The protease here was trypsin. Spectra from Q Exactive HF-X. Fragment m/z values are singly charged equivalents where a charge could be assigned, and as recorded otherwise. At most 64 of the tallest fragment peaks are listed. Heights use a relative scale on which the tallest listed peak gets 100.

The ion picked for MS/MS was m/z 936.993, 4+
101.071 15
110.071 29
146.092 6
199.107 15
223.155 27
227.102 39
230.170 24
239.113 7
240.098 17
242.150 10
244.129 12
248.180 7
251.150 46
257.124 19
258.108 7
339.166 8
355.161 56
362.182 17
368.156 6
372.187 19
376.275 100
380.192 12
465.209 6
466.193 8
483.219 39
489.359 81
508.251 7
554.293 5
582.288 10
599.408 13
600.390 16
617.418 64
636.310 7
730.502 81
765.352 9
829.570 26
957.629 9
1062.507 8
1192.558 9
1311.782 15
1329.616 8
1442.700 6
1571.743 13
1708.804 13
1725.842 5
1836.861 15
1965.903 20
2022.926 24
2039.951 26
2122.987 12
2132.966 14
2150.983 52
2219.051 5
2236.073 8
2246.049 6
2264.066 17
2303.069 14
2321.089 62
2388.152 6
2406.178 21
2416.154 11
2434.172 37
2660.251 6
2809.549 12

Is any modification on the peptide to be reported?
The answer is yes: a TMT 6/10/11-plex tag on K30.

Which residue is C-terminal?
K, lysine.

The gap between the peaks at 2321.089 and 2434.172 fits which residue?
Observed 113.083, residue mass 113.084, matched to leucine or isoleucine (L/I).

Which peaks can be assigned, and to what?
376.275 [y1+ +K(tmt)], 489.359 [y2+ +L], 617.418 [y3+ +Q], 730.502 [y4+ +L], 829.570 [y5+ +V], 957.629 [y6+ +Q], 1311.782 [y9+ +PEQ], 251.150 [b2+ +HL], 380.192 [b3+ +E], 508.251 [b4+ +Q], 636.310 [b5+ +Q], 765.352 [b6+ +E], 1192.558 [b10+], 1329.616 [b11+ +H], 1442.700 [b12+ +L], 1571.743 [b13+ +E], 1708.804 [b14+ +H], 1836.861 [b15+ +Q], 1965.903 [b16+ +E], 2022.926 [b17+ +G], 2150.983 [b18+ +Q], 2264.066 [b19+ +L], 2321.089 [b20+ +G], 2434.172 [b21+ +L], 2660.251 [b23+ +PE], 599.408 [y3-H2O+], 600.390 [y3-NH3+], 362.182 [b3-H2O+], 2132.966 [b18-H2O+], 2246.049 [b19-H2O+], 2303.069 [b20-H2O+], 2416.154 [b21-H2O+], 223.155 [a2+], 2122.987 [a18+], 2236.073 [a19+], 2406.178 [a21+], 199.107 [internal-PE-CO], 227.102 [internal-PE], 240.098 [internal-EQ-H2O], 242.150 [internal-QL], 257.124 [internal-QQ], 258.108 [internal-EQ], 355.161 [internal-PEQ], 483.219 [internal-PEQQ], 582.288 [internal-PEQQV], 101.071 [Imm-Q], 110.071 [Imm-H], 230.170 [intact tag]

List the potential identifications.
HLEQQEGQLEHLEHQEGQLGLPEQQVLQLK(tmt) [99%]

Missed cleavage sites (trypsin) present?
Count: 0.

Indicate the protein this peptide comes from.
Involucrin (IVL, P07476), residues 345 to 374.

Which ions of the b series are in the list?
b2, b3, b4, b5, b6, b10, b11, b12, b13, b14, b15, b16, b17, b18, b19, b20, b21 and b23.